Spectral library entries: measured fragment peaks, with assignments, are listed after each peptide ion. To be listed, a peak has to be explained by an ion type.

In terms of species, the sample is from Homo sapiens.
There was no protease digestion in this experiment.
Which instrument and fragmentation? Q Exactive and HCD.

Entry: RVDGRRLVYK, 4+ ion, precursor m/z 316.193
136.075|0.215 immonium Y
147.112|0.065 y1
228.182|0.026 a2
247.481|0.026 b6+++
256.177|0.038 b2
270.192|0.025 int. RL
285.174|0.028 b7+++
297.855|1.000 y7+++
310.177|0.034 y2
318.198|0.065 b8+++
353.195|0.017 b3-H2O
354.176|0.053 b3-NH3
362.204|0.039 b6-NH3++
370.718|0.013 b6++
371.203|0.491 b3
372.552|0.056 b9+++
418.745|0.049 b7-NH3++
437.766|0.090 y7-NH3++
446.278|0.026 y7++
468.280|0.036 b8-NH3++
476.794|0.025 b8++
558.324|0.014 b9++
P(correct): 98%

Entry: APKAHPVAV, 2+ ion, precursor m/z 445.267
110.071|0.432 immonium H
118.086|0.297 y1
141.102|0.358 a2
169.097|0.217 b2
171.113|0.086 y2-H2O
189.123|0.557 y2
253.148|0.058 b5++
268.166|0.188 int. PVA
279.181|0.043 b3-H2O
297.192|0.063 b3
301.674|0.273 b6++
350.219|0.059 b4-H2O
351.208|1.000 b7++
368.229|0.068 b4
385.244|0.373 y4
386.726|0.490 b8++
409.748|0.518 y8++
434.251|0.184 int. PKAH
436.258|0.036 p-H2O++
477.293|0.175 a5
487.278|0.055 b5-H2O
505.287|0.985 b5
522.303|0.043 y5
593.342|0.091 y6
630.372|0.154 int. PKAHPV
673.415|0.064 a7
701.409|0.322 b7
721.435|0.281 y7
772.447|0.087 b8
818.488|0.129 y8
P(correct): 99%